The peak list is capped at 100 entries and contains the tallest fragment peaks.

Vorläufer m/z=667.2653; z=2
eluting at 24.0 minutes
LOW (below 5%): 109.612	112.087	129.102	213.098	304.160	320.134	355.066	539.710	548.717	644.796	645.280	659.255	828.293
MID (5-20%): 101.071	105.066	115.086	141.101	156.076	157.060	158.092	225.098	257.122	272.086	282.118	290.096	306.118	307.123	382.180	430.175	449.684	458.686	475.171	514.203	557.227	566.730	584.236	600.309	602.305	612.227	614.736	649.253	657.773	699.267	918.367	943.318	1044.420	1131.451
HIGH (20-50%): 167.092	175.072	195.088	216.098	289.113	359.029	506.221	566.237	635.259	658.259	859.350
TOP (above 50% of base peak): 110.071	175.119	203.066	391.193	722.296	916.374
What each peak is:
722.296 y6
916.374 y8
110.071 H immonium
391.193 y3
175.119 y1
203.066 b2
566.237 y10^2
859.350 y7
658.259 precursor-H2O^2
167.092 GH-CO internal
635.259 y5
216.098 SQ internal
195.088 GH internal
506.221 y4
175.072 a2
584.236 a6
514.203 y9-NH3^2
612.227 b6
101.071 Q immonium
430.175 y7^2
158.092 y1-NH3
458.686 y8^2
290.096 b3
225.098 HS internal
272.086 b3-H2O
557.227 y10-H2O^2
1131.451 y10
282.118 GHS internal
1044.420 y9
475.171 b5
699.267 b7
943.318 b9
449.684 y8-H2O^2
614.736 y11-H2O^2
304.160 y2
112.087 R-NH3 immonium
828.293 b8
Best candidate: SDSQGHSEDSER
Assignment confidence: 99%
Modifications: none; Elemental formula: C49H76N18O26; Monoisotopic mass: 1332.5178 Da; Matched intensity: 79%; Cleavages seen: 10 of 11; Protein match: Filaggrin (FLG, P20930)

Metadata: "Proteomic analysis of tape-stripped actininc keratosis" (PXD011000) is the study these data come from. The sample was obtained from Homo sapiens. Recorded for this sample: material: skin stratum corneum (tape strip); clinical group: normal skin. Enzymatic digestion was performed using trypsin. The fragmentation method was HCD, and the measurements were made on Q Exactive.